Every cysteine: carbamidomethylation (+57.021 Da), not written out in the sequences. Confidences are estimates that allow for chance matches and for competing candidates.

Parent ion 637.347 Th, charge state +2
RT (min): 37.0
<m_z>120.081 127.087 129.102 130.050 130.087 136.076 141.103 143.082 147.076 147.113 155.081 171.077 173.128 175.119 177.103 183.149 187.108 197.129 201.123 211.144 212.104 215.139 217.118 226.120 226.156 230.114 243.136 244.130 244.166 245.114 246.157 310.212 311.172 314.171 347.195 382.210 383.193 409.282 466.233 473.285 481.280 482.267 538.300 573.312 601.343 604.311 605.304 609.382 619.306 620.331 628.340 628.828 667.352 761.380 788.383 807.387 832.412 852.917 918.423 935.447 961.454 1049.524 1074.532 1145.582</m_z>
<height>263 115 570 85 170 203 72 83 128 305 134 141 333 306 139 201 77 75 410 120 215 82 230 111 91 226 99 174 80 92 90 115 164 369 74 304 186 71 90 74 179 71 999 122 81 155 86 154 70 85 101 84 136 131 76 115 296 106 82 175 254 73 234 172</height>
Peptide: KPIQMSLEAEK
Conf.: fairly high
Chemical formula: C55H96N14O18S; Explained intensity: 19%; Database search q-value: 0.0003; Measured neutral mass: 1272.679 Da; Residues whose order the peaks leave open: M5-E8, A9-E10
Labelled peaks: 129.102 -> y1-H2O; 130.087 -> y1-NH3; 147.113 -> y1; 226.156 -> b2; 347.195 -> y3; 628.340 -> precursor-H2O++; 628.828 -> precursor-NH3++; 667.352 -> b6-H2O; 807.387 -> y7; 918.423 -> y8-NH3; 935.447 -> y8; 1145.582 -> y10

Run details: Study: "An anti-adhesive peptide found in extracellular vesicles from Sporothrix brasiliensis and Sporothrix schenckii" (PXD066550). Sampled organism(s): Sporothrix sp. Proteins were digested with trypsin. Peptides were fragmented with HCD and the spectra were recorded on Orbitrap Exploris 480.